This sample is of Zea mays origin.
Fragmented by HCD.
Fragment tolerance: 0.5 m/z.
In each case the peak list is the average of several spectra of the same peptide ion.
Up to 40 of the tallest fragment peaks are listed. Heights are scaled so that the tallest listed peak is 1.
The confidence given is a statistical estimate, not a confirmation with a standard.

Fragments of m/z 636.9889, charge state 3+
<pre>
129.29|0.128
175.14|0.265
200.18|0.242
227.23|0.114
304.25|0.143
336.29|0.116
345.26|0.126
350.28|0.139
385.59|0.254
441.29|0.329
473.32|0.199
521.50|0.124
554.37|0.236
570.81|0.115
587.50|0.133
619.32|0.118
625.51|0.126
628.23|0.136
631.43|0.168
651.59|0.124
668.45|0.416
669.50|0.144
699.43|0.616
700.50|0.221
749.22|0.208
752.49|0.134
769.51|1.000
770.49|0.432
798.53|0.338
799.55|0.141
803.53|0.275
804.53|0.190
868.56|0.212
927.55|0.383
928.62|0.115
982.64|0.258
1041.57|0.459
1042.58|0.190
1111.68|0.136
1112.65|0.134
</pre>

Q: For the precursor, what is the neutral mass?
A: 1907.945 Da, calculated as (m/z − 1.00728) × 3.

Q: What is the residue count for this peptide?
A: 16 residues long.

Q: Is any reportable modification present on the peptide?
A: Nope.

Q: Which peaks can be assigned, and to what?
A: 175.14 [y1], 304.25 [y2], 345.26 [b3], 350.28 [b6^2], 441.29 [y3], 473.32 [b4], 521.50 [b9^2], 554.37 [y4], 570.81 [b10^2], 631.43 [parent-H2O^3], 668.45 [y5], 669.50 [y5+i], 699.43 [b6], 700.50 [b6+i], 752.49 [y6-NH3], 769.51 [y6], 770.49 [y6+i], 798.53 [b7], 799.55 [b7+i], 803.53 [b14^2], 868.56 [y7], 927.55 [b8], 928.62 [b8+i], 982.64 [y8], 1041.57 [b9], 1042.58 [b9+i], 1111.68 [y9]

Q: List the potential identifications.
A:
* STRQPEVENVTNIHER | secure, 99%